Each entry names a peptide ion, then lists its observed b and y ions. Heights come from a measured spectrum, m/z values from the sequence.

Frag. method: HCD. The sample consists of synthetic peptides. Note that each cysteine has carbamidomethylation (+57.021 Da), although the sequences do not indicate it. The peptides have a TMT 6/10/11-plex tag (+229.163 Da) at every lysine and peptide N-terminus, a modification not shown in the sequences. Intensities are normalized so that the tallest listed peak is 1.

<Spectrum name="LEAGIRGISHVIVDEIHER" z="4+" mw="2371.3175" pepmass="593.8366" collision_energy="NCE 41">
<moz>1263.737 1126.678 1010.527 926.562 897.442 869.541 845.496 798.374 713.440 683.347 681.906 632.372 600.355 563.843 554.305 543.334 520.327 472.297 463.785 441.220 435.274 421.917 343.254 304.162 221.114 175.119</moz>
<abundance>0.020 0.080 0.200 0.020 0.330 0.020 0.030 0.320 0.080 0.320 0.060 0.660 0.150 1.000 0.200 0.060 0.160 0.170 0.130 0.160 0.140 0.040 0.120 0.090 0.040 0.360</abundance>
<label>"b10" "b9" "y8" "b7" "y7" "b6" "b14^2" "y6" "b5" "y5" "b11^2" "b10^2" "b4" "b9^2" "y4" "b3" "b8^2" "b2" "b7^2" "y3" "b6^2" "b10^3" "b1" "y2" "y3^2" "y1"</label>
</Spectrum>

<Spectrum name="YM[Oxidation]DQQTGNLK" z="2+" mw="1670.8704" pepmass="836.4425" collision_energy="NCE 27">
<moz>1296.609 1279.651 1183.525 1132.616 1017.589 1012.461 911.413 889.530 761.472 660.424 655.296 603.403 540.269 489.360 393.234 376.276</moz>
<abundance>0.120 0.080 0.060 0.070 0.770 0.070 0.140 0.130 0.230 0.260 1.000 0.080 0.120 0.190 0.320 0.570</abundance>
<label>"b9" "y9" "b8" "y8" "y7" "b6" "b5" "y6" "y5" "y4" "b3" "y3" "b2" "y2" "b1" "y1"</label>
</Spectrum>

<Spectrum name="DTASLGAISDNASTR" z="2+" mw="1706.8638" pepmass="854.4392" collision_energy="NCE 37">
<moz>1432.712 1363.681 1345.680 1274.643 1262.634 1191.596 1160.600 1104.564 1045.573 991.480 958.541 934.459 863.422 774.419 750.338 717.398 663.306 604.314 548.279 517.282 446.245 434.236 363.199 345.197 276.167 175.119</moz>
<abundance>0.010 0.310 0.080 0.050 0.170 0.220 0.210 0.150 0.060 0.350 0.220 0.080 0.100 0.360 0.130 0.210 0.050 0.430 1.000 0.270 0.260 0.100 0.070 0.490 0.060 0.320</abundance>
<label>"b13" "y14" "b12" "b11" "y13" "y12" "b10" "y11" "b9" "y10" "b8" "y9" "y8" "b6" "y7" "b5" "y6" "b4" "y5" "b3" "b2" "y4" "y3" "b1" "y2" "y1"</label>
</Spectrum>

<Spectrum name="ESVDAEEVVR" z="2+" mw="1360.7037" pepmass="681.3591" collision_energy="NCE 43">
<moz>1088.531 1003.505 989.462 916.473 860.420 817.405 731.377 702.378 660.340 545.313 502.298 446.245 373.256 359.213 274.187 175.119</moz>
<abundance>0.020 0.080 0.200 0.020 0.230 0.040 0.200 0.400 0.470 0.100 0.180 0.200 0.260 0.290 0.130 1.000</abundance>
<label>"b8" "y9" "b7" "y8" "b6" "y7" "b5" "y6" "b4" "b3" "y4" "b2" "y3" "b1" "y2" "y1"</label>
</Spectrum>

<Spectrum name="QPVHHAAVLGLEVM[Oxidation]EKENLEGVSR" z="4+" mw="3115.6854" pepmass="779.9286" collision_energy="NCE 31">
<moz>1145.120 1109.601 1074.083 1024.548 968.006 939.496 809.435 774.410 741.425 691.409 620.362 591.851 554.350 535.309 485.775 450.256 414.738</moz>
<abundance>0.428 0.571 0.143 0.571 0.571 0.143 0.143 0.286 0.143 0.714 0.143 0.286 0.143 0.714 1.000 1.000 0.714</abundance>
<label>"y19^2" "y18^2" "y17^2" "y16^2" "y15^2" "y14^2" "y20^3" "y7" "b12^2" "b4" "b10^2" "b9^2" "b3" "b8^2" "b7^2" "b6^2" "b5^2"</label>
</Spectrum>

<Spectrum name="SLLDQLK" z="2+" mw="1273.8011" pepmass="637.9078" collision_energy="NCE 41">
<moz>958.613 899.540 845.529 786.456 732.445 658.397 617.418 543.370 489.360 430.286 376.276 317.202</moz>
<abundance>0.100 0.160 0.210 0.390 0.280 1.000 0.520 0.230 0.270 0.470 0.530 0.520</abundance>
<label>"y6" "b6" "y5" "b5" "y4" "b4" "y3" "b3" "y2" "b2" "y1" "b1"</label>
</Spectrum>

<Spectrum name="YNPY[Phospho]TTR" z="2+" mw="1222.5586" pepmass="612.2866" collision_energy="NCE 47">
<moz>847.359 831.340 717.297 604.329 507.276 393.234 377.214 276.167 175.119</moz>
<abundance>0.040 0.070 0.190 0.040 1.000 0.350 0.060 0.130 0.740</abundance>
<label>"b4" "y6" "y5" "b3" "b2" "b1" "y3" "y2" "y1"</label>
</Spectrum>

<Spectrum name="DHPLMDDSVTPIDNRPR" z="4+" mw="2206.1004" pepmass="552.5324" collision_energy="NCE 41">
<moz>968.527 867.480 814.907 770.427 758.365 692.844 692.393 657.343 635.331 579.309 577.817 570.763 542.316 534.301 527.247 484.767 482.256 469.734 434.243 428.273 412.220 346.700 345.197 329.175 290.158 272.172 271.662 241.632 175.119</moz>
<abundance>0.030 0.100 0.020 0.010 0.050 0.040 0.030 0.040 0.080 0.040 0.120 0.020 0.140 0.010 0.030 0.070 1.000 0.020 0.140 0.010 0.020 0.060 0.470 0.010 0.060 0.140 0.250 0.080 0.140</abundance>
<label>"y8" "y7" "y14^2" "y6" "y13^2" "y12^2" "b4" "y5" "y11^2" "b3" "y10^2" "b8^2" "y4" "y9^2" "b7^2" "y8^2" "b2" "b6^2" "y7^2" "y3" "b5^2" "b4^2" "b1" "y5^2" "b3^2" "y2" "y4^2" "b2^2" "y1"</label>
</Spectrum>